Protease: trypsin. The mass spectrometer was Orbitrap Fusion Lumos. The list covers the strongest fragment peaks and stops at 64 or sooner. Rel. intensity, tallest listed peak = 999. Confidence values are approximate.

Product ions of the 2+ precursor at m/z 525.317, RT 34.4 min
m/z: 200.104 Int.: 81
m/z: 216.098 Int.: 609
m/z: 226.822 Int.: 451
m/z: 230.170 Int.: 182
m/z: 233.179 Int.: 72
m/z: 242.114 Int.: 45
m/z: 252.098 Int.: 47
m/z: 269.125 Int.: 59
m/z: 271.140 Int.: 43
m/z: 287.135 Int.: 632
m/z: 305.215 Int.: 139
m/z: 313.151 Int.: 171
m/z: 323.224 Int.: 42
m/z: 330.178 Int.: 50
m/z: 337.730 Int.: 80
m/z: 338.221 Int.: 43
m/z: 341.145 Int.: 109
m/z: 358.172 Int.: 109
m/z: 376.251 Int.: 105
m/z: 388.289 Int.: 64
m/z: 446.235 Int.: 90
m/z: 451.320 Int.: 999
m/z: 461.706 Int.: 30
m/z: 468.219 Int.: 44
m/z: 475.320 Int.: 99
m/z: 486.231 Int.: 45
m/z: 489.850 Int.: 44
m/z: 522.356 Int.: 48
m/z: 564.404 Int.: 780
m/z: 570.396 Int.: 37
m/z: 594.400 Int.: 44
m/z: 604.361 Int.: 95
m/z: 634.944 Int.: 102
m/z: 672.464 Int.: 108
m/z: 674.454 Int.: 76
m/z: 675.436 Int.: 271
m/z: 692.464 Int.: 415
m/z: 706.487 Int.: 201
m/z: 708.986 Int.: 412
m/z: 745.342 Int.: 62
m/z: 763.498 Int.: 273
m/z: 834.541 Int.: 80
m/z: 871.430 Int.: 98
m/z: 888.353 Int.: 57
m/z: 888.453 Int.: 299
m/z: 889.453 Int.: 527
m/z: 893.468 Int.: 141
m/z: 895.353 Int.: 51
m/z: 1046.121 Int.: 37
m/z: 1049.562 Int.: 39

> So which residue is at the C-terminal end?
It is lysine (K).

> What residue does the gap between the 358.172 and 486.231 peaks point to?
The observed gap, 128.059, agrees with the residue mass of glutamine (Q), 128.059.

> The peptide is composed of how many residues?
Its length is 7 residues.

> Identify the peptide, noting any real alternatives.
TNAAQLK(+304.21)
Confidence: 98%

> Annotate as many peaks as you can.
200.104 = int(AQ), 216.098 = b2+, 269.125 = b3-H2O+, 271.140 = int(AAQ), 287.135 = b3+, 305.215 = cleaved tag, 330.178 = a4+, 341.145 = b4-NH3+, 358.172 = b4+, 451.320 = y1+, 468.219 = b5-H2O+, 486.231 = b5+, 564.404 = y2+, 674.454 = y3-H2O+, 675.436 = y3-NH3+, 692.464 = y3+, 763.498 = y4+, 834.541 = y5+